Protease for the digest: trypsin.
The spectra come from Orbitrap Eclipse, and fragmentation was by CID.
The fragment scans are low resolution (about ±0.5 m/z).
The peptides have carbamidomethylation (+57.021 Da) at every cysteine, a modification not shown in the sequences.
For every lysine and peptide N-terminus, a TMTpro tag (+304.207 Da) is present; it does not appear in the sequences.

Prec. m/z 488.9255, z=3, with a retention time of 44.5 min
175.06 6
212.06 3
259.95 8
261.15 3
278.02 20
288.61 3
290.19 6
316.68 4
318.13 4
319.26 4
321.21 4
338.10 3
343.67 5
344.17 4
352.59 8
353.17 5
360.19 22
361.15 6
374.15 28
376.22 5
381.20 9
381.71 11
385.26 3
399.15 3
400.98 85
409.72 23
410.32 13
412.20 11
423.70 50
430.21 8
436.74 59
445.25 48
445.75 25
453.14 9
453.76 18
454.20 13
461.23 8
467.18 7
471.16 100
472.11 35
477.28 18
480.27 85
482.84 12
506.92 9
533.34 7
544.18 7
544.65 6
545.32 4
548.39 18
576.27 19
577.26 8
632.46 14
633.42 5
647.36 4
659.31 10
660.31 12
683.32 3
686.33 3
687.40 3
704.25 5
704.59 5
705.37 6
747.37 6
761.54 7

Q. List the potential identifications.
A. VEVEGASEGQR (near certain)

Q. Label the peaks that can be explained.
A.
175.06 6 y1
212.06 3 n/a
259.95 8 n/a
261.15 3 n/a
278.02 20 n/a
288.61 3 y5^2
290.19 6 n/a
316.68 4 n/a
318.13 4 n/a
319.26 4 n/a
321.21 4 n/a
338.10 3 n/a
343.67 5 n/a
344.17 4 n/a
352.59 8 y7^2
353.17 5 n/a
360.19 22 y3
361.15 6 y3 13C
374.15 28 n/a
376.22 5 a1
381.20 9 n/a
381.71 11 n/a
385.26 3 n/a
399.15 3 n/a
400.98 85 b5-18^2
409.72 23 b5^2
410.32 13 n/a
412.20 11 n/a
423.70 50 n/a
430.21 8 n/a
436.74 59 n/a
445.25 48 b6^2
445.75 25 n/a
453.14 9 n/a
453.76 18 n/a
454.20 13 n/a
461.23 8 n/a
467.18 7 n/a
471.16 100 n/a
472.11 35 n/a
477.28 18 n/a
480.27 85 n/a
482.84 12 n/a
506.92 9 n/a
533.34 7 b2
544.18 7 n/a
544.65 6 n/a
545.32 4 n/a
548.39 18 n/a
576.27 19 y5
577.26 8 y5 13C
632.46 14 b3
633.42 5 b3 13C
647.36 4 y6
659.31 10 n/a
660.31 12 n/a
683.32 3 n/a
686.33 3 n/a
687.40 3 n/a
704.25 5 y7
704.59 5 n/a
705.37 6 n/a
747.37 6 n/a
761.54 7 b4

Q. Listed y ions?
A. y1, y3, y5, y6 and y7.

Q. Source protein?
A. Alpha-1,2-mannosidase (KY5_6162c, A0A291QH95), residues 656 to 666.

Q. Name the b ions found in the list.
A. b2, b3, b4, b5 and b6.

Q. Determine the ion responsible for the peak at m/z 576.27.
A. Ion y5 is the peak at m/z 576.27: the last 5 residues (SEGQR), charge 1+.